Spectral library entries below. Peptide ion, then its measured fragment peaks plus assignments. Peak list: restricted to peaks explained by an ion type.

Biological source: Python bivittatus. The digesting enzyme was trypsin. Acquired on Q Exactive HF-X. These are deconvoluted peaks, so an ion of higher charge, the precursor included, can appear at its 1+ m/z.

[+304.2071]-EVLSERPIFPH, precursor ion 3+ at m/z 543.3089
1347.796 (100) <a9+>
1375.791 (80) <b9+>
1228.723 (68) <b8+>
156.077 (61) <y1+>
1200.727 (60) <a8+>
120.081 (45) <F immonium>
235.119 (42) <y2-H2O+>
253.130 (40) <y2+>
110.072 (38) <H immonium>
1018.586 (23) <b6+>
533.326 (21) <b2+>
434.257 (17) <b1+>
1627.914 (12) <prec+>
982.511 (11) <y8+>
1095.595 (10) <y9+>
1194.666 (9) <y10+>
646.410 (9) <b3+>
1115.638 (5) <b7+>
610.336 (5) <y5+>
183.149 (4) <PI-CO internal>
1001.560 (4) <b6-NH3+>
733.442 (4) <b4+>
990.591 (3) <a6+>
862.485 (3) <b5+>
373.183 (3) <SER internal>
505.331 (3) <a2+>
400.198 (2) <y3+>
305.215 (2) <tag ion>
766.435 (2) <y6+>
211.144 (2) <PI internal>
514.313 (2) <RPIF internal>
1098.611 (2) <b7-NH3+>
112.087 (2) <R-NH3 immonium>
895.478 (2) <y7+>
Certainty: 99%

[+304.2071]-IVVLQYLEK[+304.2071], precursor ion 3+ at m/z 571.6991
616.436 (100) <b3+>
580.363 (50) <y2+>
136.076 (50) <Y immonium>
517.367 (47) <b2+>
451.320 (39) <y1+>
857.578 (35) <b5+>
729.519 (32) <b4+>
693.447 (24) <y3+>
418.299 (20) <b1+>
562.353 (11) <y2-H2O+>
242.150 (9) <LQ internal>
249.160 (7) <YL-CO internal>
305.215 (7) <tag ion>
1020.640 (6) <b6+>
856.511 (6) <y4+>
390.304 (4) <a1+>
588.441 (4) <a3+>
264.134 (3) <QY-CO internal>
215.139 (3) <LE-CO internal>
829.584 (2) <a5+>
966.557 (2) <y5-H2O+>
277.155 (2) <YL internal>
185.165 (2) <VL-CO internal>
243.134 (2) <LE internal>
213.160 (2) <VL internal>
292.129 (1) <QY internal>
Certainty: 99%